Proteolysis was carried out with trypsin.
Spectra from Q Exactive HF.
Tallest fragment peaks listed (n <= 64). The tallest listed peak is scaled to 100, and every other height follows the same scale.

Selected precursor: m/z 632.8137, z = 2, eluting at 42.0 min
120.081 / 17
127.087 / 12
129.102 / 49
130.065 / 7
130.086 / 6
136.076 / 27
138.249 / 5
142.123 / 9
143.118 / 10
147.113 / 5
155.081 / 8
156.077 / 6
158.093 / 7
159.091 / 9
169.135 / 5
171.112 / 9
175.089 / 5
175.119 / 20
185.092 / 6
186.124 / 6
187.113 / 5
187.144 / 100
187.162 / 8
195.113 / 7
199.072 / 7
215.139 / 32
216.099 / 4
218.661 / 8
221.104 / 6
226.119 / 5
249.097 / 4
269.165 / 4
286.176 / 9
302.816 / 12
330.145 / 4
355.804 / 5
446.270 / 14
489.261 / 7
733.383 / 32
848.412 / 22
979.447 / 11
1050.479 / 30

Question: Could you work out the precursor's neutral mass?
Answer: 1263.613 Da, i.e. (m/z − 1.00728) × 2.

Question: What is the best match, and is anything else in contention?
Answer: TIAMDGTEGLTR
Certainty: 99%

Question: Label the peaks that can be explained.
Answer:
int GL-CO	143.12
y1-NH3	158.09
int GL	171.11
y1	175.12
a2	187.14
b2	215.14
b3	286.18
y4	446.27
y7	733.38
y8	848.41
y9	979.45
y10	1050.48

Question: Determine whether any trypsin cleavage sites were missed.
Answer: Missed sites: 0.

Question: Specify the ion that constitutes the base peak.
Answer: Ion a2 is the peak at m/z 187.144: the first 2 residues (TI), charge 1+, minus CO.

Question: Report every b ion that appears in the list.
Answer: b2 and b3.

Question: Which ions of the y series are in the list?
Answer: y1, y4, y7, y8, y9 and y10.